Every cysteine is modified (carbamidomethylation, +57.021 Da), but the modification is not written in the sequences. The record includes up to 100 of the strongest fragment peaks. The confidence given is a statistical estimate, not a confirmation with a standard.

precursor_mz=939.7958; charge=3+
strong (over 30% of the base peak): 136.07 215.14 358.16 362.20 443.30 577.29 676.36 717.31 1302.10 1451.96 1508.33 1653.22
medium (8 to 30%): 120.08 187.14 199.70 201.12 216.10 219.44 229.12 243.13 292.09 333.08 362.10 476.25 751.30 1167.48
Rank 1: IEDMDLFIAATAMYNDLTLVTNNTK (0.90)
Modified residues: none | Formula: C123H197N29O42S2 | Precursor mass error: +1.5 ppm | Intensity explained: 58% | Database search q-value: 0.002 | Precursor neutral mass: 2816.366 Da | Order not shown by the fragments: I1-E2, M4-L6, F7-L19, N23-K25
Fragment assignments:
imm. F: 120.08
imm. Y: 136.07
int(VT): 201.12
a2: 215.14
int(TN): 216.10
int(DL): 229.12
b2: 243.13
b3: 358.16
int(DMD): 362.10
y3: 362.20
y4: 476.25
y5: 577.29
y6: 676.36
b6: 717.31

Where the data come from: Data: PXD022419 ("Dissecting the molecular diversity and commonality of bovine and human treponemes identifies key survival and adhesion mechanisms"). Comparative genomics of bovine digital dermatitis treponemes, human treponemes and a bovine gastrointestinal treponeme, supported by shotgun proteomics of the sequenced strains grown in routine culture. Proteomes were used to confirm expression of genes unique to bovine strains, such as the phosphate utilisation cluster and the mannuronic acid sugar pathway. Experimental condition: material: cell pellet. Protease: trypsin. Tandem mass spectra were obtained on Q Exactive.